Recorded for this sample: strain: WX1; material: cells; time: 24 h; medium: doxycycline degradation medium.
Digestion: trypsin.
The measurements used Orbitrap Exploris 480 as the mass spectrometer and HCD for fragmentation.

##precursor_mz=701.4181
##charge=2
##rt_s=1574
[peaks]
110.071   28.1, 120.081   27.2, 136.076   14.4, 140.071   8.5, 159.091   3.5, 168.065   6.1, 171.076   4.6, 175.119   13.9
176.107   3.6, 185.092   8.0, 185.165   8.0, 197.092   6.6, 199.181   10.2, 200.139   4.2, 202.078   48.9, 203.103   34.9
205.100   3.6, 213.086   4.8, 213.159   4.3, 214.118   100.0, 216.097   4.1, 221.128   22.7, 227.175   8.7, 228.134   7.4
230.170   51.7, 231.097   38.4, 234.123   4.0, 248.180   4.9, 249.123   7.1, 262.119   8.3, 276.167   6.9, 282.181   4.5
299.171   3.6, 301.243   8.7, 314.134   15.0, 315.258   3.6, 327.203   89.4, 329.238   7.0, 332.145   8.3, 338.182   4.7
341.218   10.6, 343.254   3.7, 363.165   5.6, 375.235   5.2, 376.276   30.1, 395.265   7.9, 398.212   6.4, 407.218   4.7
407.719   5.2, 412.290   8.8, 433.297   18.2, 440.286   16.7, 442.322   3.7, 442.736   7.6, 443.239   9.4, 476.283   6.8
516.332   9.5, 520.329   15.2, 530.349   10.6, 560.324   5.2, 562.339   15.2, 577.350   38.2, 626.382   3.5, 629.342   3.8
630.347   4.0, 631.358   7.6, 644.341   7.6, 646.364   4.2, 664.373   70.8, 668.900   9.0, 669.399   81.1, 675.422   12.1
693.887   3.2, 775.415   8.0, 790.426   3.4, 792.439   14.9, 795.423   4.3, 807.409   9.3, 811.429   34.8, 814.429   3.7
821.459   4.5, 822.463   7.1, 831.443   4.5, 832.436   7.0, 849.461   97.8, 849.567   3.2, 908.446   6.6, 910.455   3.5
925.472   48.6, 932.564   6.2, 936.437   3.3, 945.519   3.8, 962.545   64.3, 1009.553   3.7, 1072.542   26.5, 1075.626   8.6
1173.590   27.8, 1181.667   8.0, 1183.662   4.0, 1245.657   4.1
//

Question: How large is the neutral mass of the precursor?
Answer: Subtract 1.00728 from the m/z and multiply the result by 2: 1400.822 Da.

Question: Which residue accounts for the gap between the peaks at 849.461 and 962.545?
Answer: The difference is 113.084, which corresponds to leucine or isoleucine (L/I), residue mass 113.084.

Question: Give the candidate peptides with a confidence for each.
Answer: VNLIIGQSGSGK[TMT6plex] (0.99)

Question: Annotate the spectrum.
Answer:
- y1, 376.276
- y2, 433.297
- y3, 520.329
- y4, 577.350
- y6, 792.439
- y7, 849.461
- y8, 962.545
- y9, 1075.626
- b2, 214.118
- b3, 327.203
- b4, 440.286
- y4-NH3, 560.324
- y6-NH3, 775.415
- y7-NH3, 832.436
- y8-NH3, 945.519
- b2-NH3, 197.092
- a4, 412.290
- int(IGQ), 299.171
- int(NLI), 341.218
- cleaved tag, 230.170